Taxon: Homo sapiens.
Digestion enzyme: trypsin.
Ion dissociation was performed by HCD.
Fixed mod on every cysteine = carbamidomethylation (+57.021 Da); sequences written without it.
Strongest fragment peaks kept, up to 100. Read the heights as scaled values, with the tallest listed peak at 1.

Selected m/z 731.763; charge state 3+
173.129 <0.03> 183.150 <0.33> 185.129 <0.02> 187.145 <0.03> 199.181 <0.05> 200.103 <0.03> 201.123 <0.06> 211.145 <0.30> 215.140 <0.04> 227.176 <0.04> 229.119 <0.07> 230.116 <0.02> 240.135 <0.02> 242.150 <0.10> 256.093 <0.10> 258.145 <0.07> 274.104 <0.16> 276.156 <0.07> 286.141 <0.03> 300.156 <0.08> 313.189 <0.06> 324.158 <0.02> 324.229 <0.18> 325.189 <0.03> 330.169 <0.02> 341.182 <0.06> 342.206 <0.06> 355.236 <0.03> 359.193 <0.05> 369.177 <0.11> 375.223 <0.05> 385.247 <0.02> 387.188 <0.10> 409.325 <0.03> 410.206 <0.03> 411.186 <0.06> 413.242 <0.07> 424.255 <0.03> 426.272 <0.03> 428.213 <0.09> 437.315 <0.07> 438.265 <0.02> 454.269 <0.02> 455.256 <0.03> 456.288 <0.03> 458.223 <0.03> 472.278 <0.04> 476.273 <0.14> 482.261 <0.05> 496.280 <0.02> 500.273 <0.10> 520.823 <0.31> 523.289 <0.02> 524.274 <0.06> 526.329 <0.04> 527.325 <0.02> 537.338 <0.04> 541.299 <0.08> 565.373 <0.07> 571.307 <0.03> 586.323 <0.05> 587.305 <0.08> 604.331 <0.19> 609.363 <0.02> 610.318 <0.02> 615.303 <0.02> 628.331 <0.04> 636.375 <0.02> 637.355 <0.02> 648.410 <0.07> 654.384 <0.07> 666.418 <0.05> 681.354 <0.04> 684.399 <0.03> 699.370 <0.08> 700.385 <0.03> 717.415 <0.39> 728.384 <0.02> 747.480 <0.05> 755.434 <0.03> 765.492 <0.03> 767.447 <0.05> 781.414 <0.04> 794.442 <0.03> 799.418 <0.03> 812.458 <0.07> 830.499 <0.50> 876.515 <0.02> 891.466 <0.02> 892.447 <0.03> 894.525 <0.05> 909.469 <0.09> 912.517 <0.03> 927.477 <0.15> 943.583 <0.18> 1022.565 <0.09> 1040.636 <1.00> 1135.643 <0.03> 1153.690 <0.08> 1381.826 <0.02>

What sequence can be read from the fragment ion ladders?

The uncharged mass of the precursor at m/z 731.763 (3+) is 2192.267 Da.

Stepping through the y ions from the C-terminus, beginning from water plus a proton (19.018):
y2 276.156: +257.138 = a gap consistent with E + K, or R + T
y3 375.223: +99.067 = V
y4 476.273: +101.050 = T
y5 604.331: +128.058 = Q
y6 717.415: +113.084 = L/I
y7 830.499: +113.084 = L/I
y8 943.583: +113.084 = L/I
y9 1040.636: +97.053 = P
y(n) 1381.826: +341.190 = residues not identified by this step
Remainder from the last y ion to MH+: 811.45 = residues not identified by this step

b fragments, read from the N-terminus, starting with one proton (1.007):
b(n) 274.104: +273.097 = a gap consistent with C(+57.02) + L/I, or S + W
b(n) 387.188: +113.084 = L/I
b(n) 500.273: +113.085 = L/I
b(n) 628.331: +128.058 = Q
b(n) 699.370: +71.039 = A
b(n) 812.458: +113.088 = L/I
b(n) 927.477: +115.019 = D

The complement of y 1040.636 lies 226.17 from b 927.477: maybe L/I + L/I

These singly charged ions give only part of the sequence: [273.097 Da]LLQALD[226.17 Da]PLLLQTV[257.138 Da]. L is written for L/I.

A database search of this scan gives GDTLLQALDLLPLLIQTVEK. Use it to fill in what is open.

The gap of 273.097 is GDT, calculated 273.096.
The gap of 226.17 is LL, calculated 226.168.
The gap of 257.138 is EK, calculated 257.138.
The peptide's calculated mass is 2192.267 Da.

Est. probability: 0.99
Annotation:
internal-TV-28	173.129
internal-LP-28	183.150
internal-AL	185.129
internal-TL-28	187.145
internal-LL-28	199.181
internal-QA	200.103
internal-TV	201.123
internal-LP	211.145
internal-TL	215.140
internal-LL	227.176
internal-LD	229.119
internal-QT	230.116
internal-LQ	242.150
b3-18	256.093
y2-18	258.145
b3	274.104
y2	276.156
internal-ALD	300.156
internal-LQA	313.189
internal-LLP	324.229
internal-DTL	330.169
internal-LLQ	355.236
a4	359.193
b4-18	369.177
y3	375.223
b4	387.188
internal-ALDL	413.242
internal-LLQA	426.272
internal-QALD	428.213
internal-LLPL	437.315
internal-QTVE	458.223
a5	472.278
y4	476.273
b5-18	482.261
b5	500.273
y9^2	520.823
internal-PLLIQ	565.373
y5-18	586.323
y5-17	587.305
y5	604.331
b6-18	610.318
b6	628.331
internal-PLLIQT	666.418
b7-18	681.354
b7	699.370
y6-17	700.385
y6	717.415
b8-18	794.442
b8	812.458
y7	830.499
b9-18	909.469
b9	927.477
y8	943.583
y9	1040.636
b11-18	1135.643
y12	1381.826